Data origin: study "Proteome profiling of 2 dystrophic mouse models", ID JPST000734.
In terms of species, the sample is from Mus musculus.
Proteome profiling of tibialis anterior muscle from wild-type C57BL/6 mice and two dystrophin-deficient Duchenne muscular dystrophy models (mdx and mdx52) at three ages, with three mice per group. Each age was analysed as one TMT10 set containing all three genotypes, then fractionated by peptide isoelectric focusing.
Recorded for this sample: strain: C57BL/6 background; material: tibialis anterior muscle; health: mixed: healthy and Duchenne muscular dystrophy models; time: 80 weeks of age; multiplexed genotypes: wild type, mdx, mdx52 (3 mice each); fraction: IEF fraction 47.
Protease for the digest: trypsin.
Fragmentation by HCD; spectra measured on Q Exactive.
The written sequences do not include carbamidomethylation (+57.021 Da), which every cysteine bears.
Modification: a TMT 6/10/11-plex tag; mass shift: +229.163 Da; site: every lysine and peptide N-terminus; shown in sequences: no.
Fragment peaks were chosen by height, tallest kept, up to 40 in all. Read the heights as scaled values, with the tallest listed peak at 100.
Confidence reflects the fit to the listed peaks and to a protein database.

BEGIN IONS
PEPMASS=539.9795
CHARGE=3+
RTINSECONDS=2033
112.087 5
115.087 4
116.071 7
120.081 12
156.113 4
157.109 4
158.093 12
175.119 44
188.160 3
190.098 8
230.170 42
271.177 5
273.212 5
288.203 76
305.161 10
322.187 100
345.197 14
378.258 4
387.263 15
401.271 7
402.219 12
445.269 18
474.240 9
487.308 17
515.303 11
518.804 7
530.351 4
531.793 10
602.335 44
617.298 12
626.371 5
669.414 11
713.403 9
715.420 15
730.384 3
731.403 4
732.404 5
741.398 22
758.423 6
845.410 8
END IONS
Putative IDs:
#1 DEE[Methyl]IDQLKR	85%
Cleavages seen: 6 of 8
Observed mass: 1616.917 Da
Stretches of unproven order: Q6-K8
Peak identities: 112.09 is immonium R-NH3 | 157.11 is y(1)-H2O | 158.09 is y(1)-NH3 | 175.12 is y(1) | 230.17 is tag ion | 345.20 is b(1) | 387.26 is y(4)++ | 474.24 is b(2) | 617.30 is b(3) | 713.40 is b(8)-H2O++ | 730.38 is b(4) | 845.41 is b(5)